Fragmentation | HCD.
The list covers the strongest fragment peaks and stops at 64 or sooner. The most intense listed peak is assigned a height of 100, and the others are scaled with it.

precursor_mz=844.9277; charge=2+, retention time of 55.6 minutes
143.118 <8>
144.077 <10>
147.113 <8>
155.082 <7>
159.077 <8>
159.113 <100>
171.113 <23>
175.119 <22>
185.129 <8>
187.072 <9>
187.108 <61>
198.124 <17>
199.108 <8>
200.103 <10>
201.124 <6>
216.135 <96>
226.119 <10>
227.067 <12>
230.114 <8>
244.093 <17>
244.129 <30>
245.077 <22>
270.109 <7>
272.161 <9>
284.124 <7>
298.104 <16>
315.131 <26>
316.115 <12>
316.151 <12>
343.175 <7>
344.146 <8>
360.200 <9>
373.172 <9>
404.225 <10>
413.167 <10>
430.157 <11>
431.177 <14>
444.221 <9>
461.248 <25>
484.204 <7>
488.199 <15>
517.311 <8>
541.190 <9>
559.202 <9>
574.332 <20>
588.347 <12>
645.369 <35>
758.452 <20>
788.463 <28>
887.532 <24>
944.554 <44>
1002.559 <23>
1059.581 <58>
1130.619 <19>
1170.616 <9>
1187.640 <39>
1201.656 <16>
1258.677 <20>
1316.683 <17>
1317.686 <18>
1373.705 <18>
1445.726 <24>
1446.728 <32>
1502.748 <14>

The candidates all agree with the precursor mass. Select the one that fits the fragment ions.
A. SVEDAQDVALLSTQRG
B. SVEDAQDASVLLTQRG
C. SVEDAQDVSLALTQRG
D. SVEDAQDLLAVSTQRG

Answer: C (SVEDAQDVSLALTQRG).

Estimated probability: 0.99
Annotated peaks: 159.077 DA-CO internal | 159.113 a2 | 185.129 LA internal | 187.072 DA internal | 187.108 b2 | 200.103 AQ internal | 201.124 SL internal | 227.067 ED-H2O internal | 230.114 TQ internal | 244.093 QD internal | 245.077 ED internal | 272.161 SLA internal | 298.104 EDA-H2O internal | 315.131 DAQ internal | 316.115 EDA internal | 316.151 b3 | 343.175 y3-NH3 | 344.146 VED internal | 360.200 y3 | 413.167 b4-H2O | 430.157 DAQD internal | 431.177 b4 | 444.221 y4-NH3 | 461.248 y4 | 484.204 b5-H2O | 574.332 y5 | 645.369 y6 | 758.452 y7 | 944.554 y9 | 1059.581 y10 | 1170.616 y11-NH3 | 1187.640 y11 | 1258.677 y12 | 1373.705 y13 | 1502.748 y14